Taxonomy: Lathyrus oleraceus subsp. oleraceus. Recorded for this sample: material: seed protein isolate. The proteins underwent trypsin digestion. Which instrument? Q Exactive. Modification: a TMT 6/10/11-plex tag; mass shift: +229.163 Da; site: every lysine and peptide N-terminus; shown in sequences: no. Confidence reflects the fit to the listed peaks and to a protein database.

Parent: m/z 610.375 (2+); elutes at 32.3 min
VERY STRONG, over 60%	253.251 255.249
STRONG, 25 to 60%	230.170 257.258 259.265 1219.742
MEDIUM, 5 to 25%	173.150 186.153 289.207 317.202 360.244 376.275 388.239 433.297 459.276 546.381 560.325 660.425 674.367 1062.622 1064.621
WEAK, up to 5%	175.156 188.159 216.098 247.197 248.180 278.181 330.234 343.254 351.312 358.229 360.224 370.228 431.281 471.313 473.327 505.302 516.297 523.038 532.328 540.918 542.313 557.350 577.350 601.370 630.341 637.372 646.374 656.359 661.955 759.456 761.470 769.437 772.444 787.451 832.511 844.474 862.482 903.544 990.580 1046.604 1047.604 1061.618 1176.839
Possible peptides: {"SAATNLGK": 0.99}
Chemical formula: C47[13C]8H96N12[15N]2O16 | Intensity explained: 41% | Bond coverage: 7 of 7 | Neutral mass: 1218.735 Da
Assignments: 230.170 is tag ion | 289.207 is a(1) | 317.202 is b(1) | 360.244 is a(2) | 370.228 is b(2)-H2O | 376.275 is y(1) | 388.239 is b(2) | 431.281 is a(3) | 433.297 is y(2) | 459.276 is b(3) | 532.328 is a(4) | 542.313 is b(4)-H2O | 546.381 is y(3) | 560.325 is b(4) | 601.370 is precursor-H2O^2 | 646.374 is a(5) | 656.359 is b(5)-H2O | 660.425 is y(4) | 674.367 is b(5) | 759.456 is a(6) | 761.470 is y(5) | 769.437 is b(6)-H2O | 787.451 is b(6) | 832.511 is y(6) | 844.474 is b(7) | 903.544 is y(7) | 1219.742 is precursor